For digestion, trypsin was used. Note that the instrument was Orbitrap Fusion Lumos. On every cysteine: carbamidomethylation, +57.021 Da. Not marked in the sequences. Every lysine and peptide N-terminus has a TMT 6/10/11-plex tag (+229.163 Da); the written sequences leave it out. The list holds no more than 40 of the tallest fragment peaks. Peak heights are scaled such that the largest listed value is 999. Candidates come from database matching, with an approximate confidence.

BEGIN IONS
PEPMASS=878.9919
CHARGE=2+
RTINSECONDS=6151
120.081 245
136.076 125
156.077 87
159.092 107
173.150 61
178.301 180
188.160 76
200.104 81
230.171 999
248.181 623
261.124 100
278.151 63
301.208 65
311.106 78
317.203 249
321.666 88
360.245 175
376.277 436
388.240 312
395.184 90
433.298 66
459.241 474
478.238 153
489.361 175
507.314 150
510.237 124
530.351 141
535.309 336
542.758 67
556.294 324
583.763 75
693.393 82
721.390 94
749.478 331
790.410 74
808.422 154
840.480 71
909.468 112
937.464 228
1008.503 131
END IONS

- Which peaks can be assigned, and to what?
  376.277 y1; 489.361 y2; 749.478 y4; 317.203 b1; 388.240 b2; 535.309 b3; 721.390 b4; 808.422 b5; 937.464 b6; 1008.503 b7; 790.410 b5-H2O; 360.245 a2; 507.314 a3; 693.393 a4; 909.468 a6; 261.124 int(PY); 120.081 immonium F; 136.076 immonium Y; 159.092 immonium W; 230.171 tag ion

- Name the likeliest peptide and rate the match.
  SAFWSEAPYLK, probability 99%

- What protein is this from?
  Ephrin type-B receptor 1 (Ephb1, Q8CBF3), residues 126 to 136.

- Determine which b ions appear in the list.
  b1, b2, b3, b4, b5, b6 and b7.

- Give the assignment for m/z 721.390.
  The signal at m/z 721.390 is annotated b4: the first 4 residues (SAFW), charge 1+.

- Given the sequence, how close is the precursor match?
  The calculated value is m/z 878.9874, and the resulting error is +5.2 ppm.